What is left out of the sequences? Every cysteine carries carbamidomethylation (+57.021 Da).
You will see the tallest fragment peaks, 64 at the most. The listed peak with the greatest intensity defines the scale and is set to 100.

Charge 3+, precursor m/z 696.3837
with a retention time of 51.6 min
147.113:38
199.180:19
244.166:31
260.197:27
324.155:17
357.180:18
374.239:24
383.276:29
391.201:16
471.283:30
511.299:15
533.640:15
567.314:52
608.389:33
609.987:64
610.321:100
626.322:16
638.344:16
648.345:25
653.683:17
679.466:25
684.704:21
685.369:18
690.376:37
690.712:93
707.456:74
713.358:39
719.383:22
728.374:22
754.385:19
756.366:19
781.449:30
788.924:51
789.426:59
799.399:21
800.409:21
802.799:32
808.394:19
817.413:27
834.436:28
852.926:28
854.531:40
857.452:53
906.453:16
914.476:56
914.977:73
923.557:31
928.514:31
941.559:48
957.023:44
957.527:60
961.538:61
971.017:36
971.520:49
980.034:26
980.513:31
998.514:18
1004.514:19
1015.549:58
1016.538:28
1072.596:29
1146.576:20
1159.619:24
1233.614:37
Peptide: ILRPQVFSMSFNRHNLK [99%]
Modified residues: none | Elemental formula: C94H151N29O23S | Calculated monoisotopic mass: 2086.1258 Da | Precursor mass error: +1.6 ppm | Bonds covered: 12 of 16 | From protein: RecQ-like DNA helicase BLM (BLM, P54132) | Protein's organism: Homo sapiens | Order taken from the database: I1-R3, P4-Q5, N12-R13
Fragment ions:
147.113:38 [y1]
199.180:19 [a2]
244.166:31 [unknown]
260.197:27 [y2]
324.155:17 [unknown]
357.180:18 [unknown]
374.239:24 [y3]
383.276:29 [b3]
391.201:16 [unknown]
471.283:30 [b8^2]
511.299:15 [y4]
533.640:15 [unknown]
567.314:52 [unknown]
608.389:33 [b5]
609.987:64 [unknown]
610.321:100 [unknown]
626.322:16 [unknown]
638.344:16 [unknown]
648.345:25 [unknown]
653.683:17 [unknown]
679.466:25 [a6]
684.704:21 [unknown]
685.369:18 [unknown]
690.376:37 [p-18^3]
690.712:93 [p-17^3]
707.456:74 [b6]
713.358:39 [unknown]
719.383:22 [unknown]
728.374:22 [unknown]
754.385:19 [unknown]
756.366:19 [unknown]
781.449:30 [y6]
788.924:51 [b13^2]
789.426:59 [b13^2 13C]
799.399:21 [unknown]
800.409:21 [unknown]
802.799:32 [unknown]
808.394:19 [unknown]
817.413:27 [unknown]
834.436:28 [unknown]
852.926:28 [y14^2]
854.531:40 [b7]
857.452:53 [b14^2]
906.453:16 [unknown]
914.476:56 [b15^2]
914.977:73 [b15^2 13C]
923.557:31 [b8-18]
928.514:31 [y7]
941.559:48 [b8]
957.023:44 [unknown]
957.527:60 [unknown]
961.538:61 [unknown]
971.017:36 [b16^2]
971.520:49 [b16^2 13C]
980.034:26 [unknown]
980.513:31 [unknown]
998.514:18 [y8-17]
1004.514:19 [unknown]
1015.549:58 [y8]
1016.538:28 [unknown]
1072.596:29 [b9]
1146.576:20 [y9]
1159.619:24 [b10]
1233.614:37 [y10]

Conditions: Sample from Homo sapiens. The sample: strain: U2OS; treatment: hydroxyurea; time: 24 h; extract: His10-SUMO-2 conjugate purification (denaturing). Enzyme used for proteolysis: trypsin. Fragmentation by HCD.